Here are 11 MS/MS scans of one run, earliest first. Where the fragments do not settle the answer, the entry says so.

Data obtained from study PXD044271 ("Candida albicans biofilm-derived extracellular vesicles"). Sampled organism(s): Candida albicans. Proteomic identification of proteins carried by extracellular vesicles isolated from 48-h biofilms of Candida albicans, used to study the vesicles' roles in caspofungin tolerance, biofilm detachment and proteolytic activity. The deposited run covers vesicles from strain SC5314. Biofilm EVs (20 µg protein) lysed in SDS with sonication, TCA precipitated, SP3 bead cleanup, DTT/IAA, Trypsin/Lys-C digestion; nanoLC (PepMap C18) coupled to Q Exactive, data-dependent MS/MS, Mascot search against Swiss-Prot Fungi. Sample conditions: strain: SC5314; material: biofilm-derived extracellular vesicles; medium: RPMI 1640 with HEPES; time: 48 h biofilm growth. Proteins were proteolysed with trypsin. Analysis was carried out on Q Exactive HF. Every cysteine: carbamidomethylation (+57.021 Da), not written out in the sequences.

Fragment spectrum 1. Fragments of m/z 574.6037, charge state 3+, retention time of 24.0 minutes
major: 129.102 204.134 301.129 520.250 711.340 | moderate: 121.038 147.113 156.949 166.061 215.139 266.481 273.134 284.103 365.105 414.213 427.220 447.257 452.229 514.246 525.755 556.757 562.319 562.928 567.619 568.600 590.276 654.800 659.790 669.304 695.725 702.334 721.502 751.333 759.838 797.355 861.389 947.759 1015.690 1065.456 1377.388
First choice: YHIEEEGSSKDKDGK - 99%
PTMs: none
Elemental formula: C72H112N20O29
Mass error: -0.7 ppm
Protein's organism: Candida albicans
Labelled peaks:
* 129.102 = y1-H2O
* 147.113 = y1
* 204.134 = y2
* 273.134 = a2
* 301.129 = b2
* 414.213 = b3
* 447.257 = y4
* 452.229 = y9-H2O^2
* 520.250 = y14^3
* 525.755 = y10^2
* 568.600 = precursor-H2O^3
* 590.276 = y11^2
* 654.800 = y12^2
* 711.340 = y13^2
* 751.333 = b13-NH3^2
* 759.838 = b13^2

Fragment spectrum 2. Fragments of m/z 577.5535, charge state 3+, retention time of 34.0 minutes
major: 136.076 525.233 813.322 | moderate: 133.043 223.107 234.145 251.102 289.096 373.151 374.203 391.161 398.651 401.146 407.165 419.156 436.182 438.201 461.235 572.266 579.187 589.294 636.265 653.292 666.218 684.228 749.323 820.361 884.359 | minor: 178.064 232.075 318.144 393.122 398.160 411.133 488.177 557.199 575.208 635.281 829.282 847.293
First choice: EGSYCSYACQSGM(+15.99)SK - 99%
PTMs: oxidation on M13
Elemental formula: C68H103N19O28S3
Mass error: +0.3 ppm
Protein's organism: Candida albicans
Labelled peaks:
* 133.043 = immonium C(cam)
* 136.076 = immonium Y
* 223.107 = int SY-CO
* 232.075 = int AC
* 234.145 = y2
* 251.102 = int SY
* 289.096 = int CQ
* 318.144 = y6-H2O^2
* 374.203 = y4-CH4SO
* 393.122 = int SYC-H2O
* 398.160 = y7-H2O^2
* 398.651 = y7-NH3^2
* 407.165 = y7^2
* 411.133 = int SYC
* 419.156 = b4-H2O
* 438.201 = y4
* 461.235 = y5-CH4SO
* 525.233 = y5
* 579.187 = b5-H2O
* 589.294 = y6-CH4SO
* 635.281 = y6-H2O
* 636.265 = y6-NH3
* 653.292 = y6
* 666.218 = b6-H2O
* 684.228 = b6
* 749.323 = y7-CH4SO
* 813.322 = y7
* 820.361 = y8-CH4SO
* 829.282 = b7-H2O
* 847.293 = b7
* 884.359 = y8

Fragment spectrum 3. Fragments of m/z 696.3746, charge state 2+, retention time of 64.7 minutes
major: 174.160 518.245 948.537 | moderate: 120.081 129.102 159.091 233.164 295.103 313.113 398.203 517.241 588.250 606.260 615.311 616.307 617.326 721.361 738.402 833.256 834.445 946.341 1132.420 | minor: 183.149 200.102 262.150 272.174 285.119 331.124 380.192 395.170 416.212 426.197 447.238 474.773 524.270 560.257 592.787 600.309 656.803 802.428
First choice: EGGSIPITLTFEK - 90%
PTMs: none
Elemental formula: C63H102N14O21
Mass error: +0.2 ppm
Protein's organism: Candida albicans
Labelled peaks:
* 120.081 = immonium F
* 129.102 = y1-H2O
* 313.113 = b4-H2O
* 331.124 = b4
* 426.197 = b5-H2O
* 474.773 = y8^2
* 524.270 = y4
* 738.402 = y6
* 948.537 = y8

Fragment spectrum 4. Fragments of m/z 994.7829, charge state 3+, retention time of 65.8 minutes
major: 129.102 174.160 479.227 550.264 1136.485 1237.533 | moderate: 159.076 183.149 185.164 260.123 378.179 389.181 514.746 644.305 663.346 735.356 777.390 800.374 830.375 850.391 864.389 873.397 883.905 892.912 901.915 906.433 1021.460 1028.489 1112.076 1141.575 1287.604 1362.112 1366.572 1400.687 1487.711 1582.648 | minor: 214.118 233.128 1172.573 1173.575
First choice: TGTPLFSSHMLDLSEETDDENIATCAK - 99%
PTMs: only the fixed ones
Elemental formula: C124H196N32O49S2
Mass error: -0.1 ppm
Protein's organism: Candida albicans
Labelled peaks:
* 129.102 = y1-H2O
* 159.076 = b2
* 260.123 = b3
* 378.179 = y3
* 479.227 = y4
* 550.264 = y5
* 644.305 = b12^2
* 663.346 = y6
* 735.356 = b14-H2O^2
* 777.390 = y7
* 873.397 = b16^2
* 906.433 = y8
* 1021.460 = y9
* 1136.485 = y10
* 1172.573 = b11
* 1173.575 = b11+i
* 1237.533 = y11
* 1287.604 = b12
* 1362.112 = y24^2
* 1366.572 = y12
* 1400.687 = b13
* 1487.711 = b14
* 1582.648 = y14

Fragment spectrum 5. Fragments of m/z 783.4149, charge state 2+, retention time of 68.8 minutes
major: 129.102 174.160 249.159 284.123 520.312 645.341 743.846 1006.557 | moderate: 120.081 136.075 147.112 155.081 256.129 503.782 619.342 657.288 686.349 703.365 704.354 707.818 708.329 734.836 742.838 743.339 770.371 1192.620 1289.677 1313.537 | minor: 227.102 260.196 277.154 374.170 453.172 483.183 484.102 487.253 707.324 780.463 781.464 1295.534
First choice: YIPGEPEFIPYIK - 98%
PTMs: none
Elemental formula: C78H112N14O20
Mass error: -1.6 ppm
Protein's organism: Candida albicans
Labelled peaks:
* 120.081 = immonium F
* 129.102 = y1-H2O
* 136.075 = immonium Y
* 147.112 = y1
* 249.159 = a2
* 260.196 = y2
* 277.154 = b2
* 284.123 = int PGE
* 374.170 = int PEF
* 487.253 = int PEFI
* 503.782 = y8^2
* 520.312 = y4
* 645.341 = y11^2
* 657.288 = int PGEPEF
* 780.463 = y6
* 1006.557 = y8
* 1192.620 = y10
* 1289.677 = y11

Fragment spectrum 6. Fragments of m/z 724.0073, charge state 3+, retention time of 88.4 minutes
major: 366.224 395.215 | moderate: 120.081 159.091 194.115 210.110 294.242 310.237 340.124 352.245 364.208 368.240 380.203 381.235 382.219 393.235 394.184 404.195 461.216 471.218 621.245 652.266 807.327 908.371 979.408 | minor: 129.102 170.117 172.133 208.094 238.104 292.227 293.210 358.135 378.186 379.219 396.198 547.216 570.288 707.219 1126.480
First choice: ENNLVIVDFFATWCGPCK - 99%
PTMs: only the fixed ones
Elemental formula: C98H144N24O28S2
Mass error: -1.0 ppm
Protein's organism: Candida albicans
Labelled peaks:
* 120.081 = immonium F
* 129.102 = y1-H2O
* 159.091 = immonium W
* 340.124 = b3-H2O
* 358.135 = b3
* 404.195 = y3
* 461.216 = y4
* 471.218 = b4
* 570.288 = b5
* 621.245 = y5
* 807.327 = y6
* 908.371 = y7
* 979.408 = y8
* 1126.480 = y9

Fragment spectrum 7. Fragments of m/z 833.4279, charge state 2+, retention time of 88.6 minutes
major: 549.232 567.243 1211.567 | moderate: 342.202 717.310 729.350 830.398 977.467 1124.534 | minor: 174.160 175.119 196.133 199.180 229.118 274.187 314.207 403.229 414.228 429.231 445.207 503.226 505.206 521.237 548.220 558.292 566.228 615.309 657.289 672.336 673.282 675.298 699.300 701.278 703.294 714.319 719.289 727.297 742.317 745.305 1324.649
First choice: LDLISFFTGGPDEVR - 99%
PTMs: none
Elemental formula: C76H116N18O24
Mass error: +0.2 ppm
Protein's organism: Candida albicans
Labelled peaks:
* 175.119 = y1
* 229.118 = b2
* 274.187 = y2
* 314.207 = a3
* 342.202 = b3
* 403.229 = y3
* 429.231 = int DLIS
* 615.309 = y5
* 672.336 = y6
* 729.350 = y7
* 830.398 = y8
* 977.467 = y9
* 1124.534 = y10
* 1211.567 = y11
* 1324.649 = y12

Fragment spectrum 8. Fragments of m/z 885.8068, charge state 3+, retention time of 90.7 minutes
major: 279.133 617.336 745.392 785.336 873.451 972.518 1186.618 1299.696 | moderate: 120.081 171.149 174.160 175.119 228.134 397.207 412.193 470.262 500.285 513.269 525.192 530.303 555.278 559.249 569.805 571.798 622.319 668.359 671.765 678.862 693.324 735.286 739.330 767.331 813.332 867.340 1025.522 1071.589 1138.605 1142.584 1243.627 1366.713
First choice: AFPLADSALTQQILDVVQQSQNLR - 90%
PTMs: none
Elemental formula: C116H191N33O38
Mass error: -1.6 ppm
Protein's organism: Candida albicans
Labelled peaks:
* 120.081 = immonium F
* 175.119 = y1
* 228.134 = int VQ
* 397.207 = int PLAD
* 470.262 = int QILD
* 500.285 = b5
* 530.303 = y4
* 555.278 = int PLADSA
* 617.336 = y5
* 745.392 = y6
* 873.451 = y7
* 972.518 = y8
* 1071.589 = y9
* 1186.618 = y10
* 1243.627 = b12
* 1299.696 = y11

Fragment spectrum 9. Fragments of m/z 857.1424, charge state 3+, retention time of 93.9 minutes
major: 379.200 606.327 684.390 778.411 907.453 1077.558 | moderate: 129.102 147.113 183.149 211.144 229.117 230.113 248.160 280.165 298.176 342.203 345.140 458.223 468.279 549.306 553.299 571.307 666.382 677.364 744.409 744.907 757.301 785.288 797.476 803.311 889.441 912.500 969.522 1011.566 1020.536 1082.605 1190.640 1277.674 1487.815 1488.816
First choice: TQDLLLLDVAPLSLGIETAGGIMTK - 50%; else TQDILLLDVAPLSLGIETAGGIMTK - 50%
Labelled peaks (first sequence):
* 129.102 = y1-H2O
* 147.113 = y1
* 183.149 = int PL-CO
* 211.144 = int PL
* 229.117 = int DL
* 230.113 = b2
* 248.160 = y2
* 280.165 = int PLS-H2O
* 298.176 = int PLS
* 342.203 = int DLL
* 345.140 = b3
* 379.200 = y3
* 458.223 = b4
* 468.279 = int PLSLG
* 549.306 = y5
* 553.299 = b5-H2O
* 571.307 = b5
* 606.327 = y6
* 666.382 = b6-H2O
* 677.364 = y7
* 684.390 = b6
* 744.409 = y15^2
* 744.907 = y15^2+i
* 778.411 = y8
* 797.476 = b7
* 889.441 = y9-H2O
* 907.453 = y9
* 912.500 = b8
* 1011.566 = b9
* 1020.536 = y10
* 1077.558 = y11
* 1082.605 = b10
* 1190.640 = y12
* 1277.674 = y13
* 1487.815 = y15
* 1488.816 = y15+i

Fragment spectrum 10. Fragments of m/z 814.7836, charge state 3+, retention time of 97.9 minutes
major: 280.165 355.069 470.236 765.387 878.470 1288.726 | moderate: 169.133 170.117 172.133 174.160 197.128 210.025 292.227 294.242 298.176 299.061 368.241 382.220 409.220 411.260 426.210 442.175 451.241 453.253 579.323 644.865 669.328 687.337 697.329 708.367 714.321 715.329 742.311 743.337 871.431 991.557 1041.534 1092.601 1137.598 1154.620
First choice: WTAVNALDLGIPVTLIGEAVFSR - 90%
PTMs: none
Elemental formula: C113H180N28O32
Mass error: -1.2 ppm
Labelled peaks:
* 280.165 = int PVT-H2O
* 298.176 = int PVT
* 409.220 = y3
* 411.260 = int IPVT
* 579.323 = y5
* 644.865 = y12^2
* 708.367 = y6
* 765.387 = y7
* 871.431 = b8
* 878.470 = y8
* 991.557 = y9
* 1041.534 = b10
* 1092.601 = y10
* 1137.598 = b11-NH3
* 1154.620 = b11
* 1288.726 = y12

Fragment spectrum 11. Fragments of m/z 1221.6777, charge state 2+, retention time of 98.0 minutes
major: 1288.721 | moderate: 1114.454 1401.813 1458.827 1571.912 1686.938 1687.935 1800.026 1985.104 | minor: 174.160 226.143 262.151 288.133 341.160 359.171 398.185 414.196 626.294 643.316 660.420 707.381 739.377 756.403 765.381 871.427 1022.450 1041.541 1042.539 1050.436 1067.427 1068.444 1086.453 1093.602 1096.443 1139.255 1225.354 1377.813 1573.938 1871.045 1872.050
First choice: WTAVNALDLGIPVTLIGEAVFSR - 99%
PTMs: none
Elemental formula: C113H180N28O32
Mass error: +3.7 ppm
Labelled peaks:
* 262.151 = y2
* 288.133 = b2
* 341.160 = b3-H2O
* 359.171 = b3
* 414.196 = int NALD
* 626.294 = b6-NH3
* 643.316 = b6
* 739.377 = b7-NH3
* 756.403 = b7
* 765.381 = y7
* 871.427 = b8
* 1041.541 = b10
* 1042.539 = b10+i
* 1288.721 = y12
* 1401.813 = y13
* 1458.827 = y14
* 1571.912 = y15
* 1686.938 = y16
* 1687.935 = y16+i
* 1800.026 = y17
* 1871.045 = y18
* 1872.050 = y18+i
* 1985.104 = y19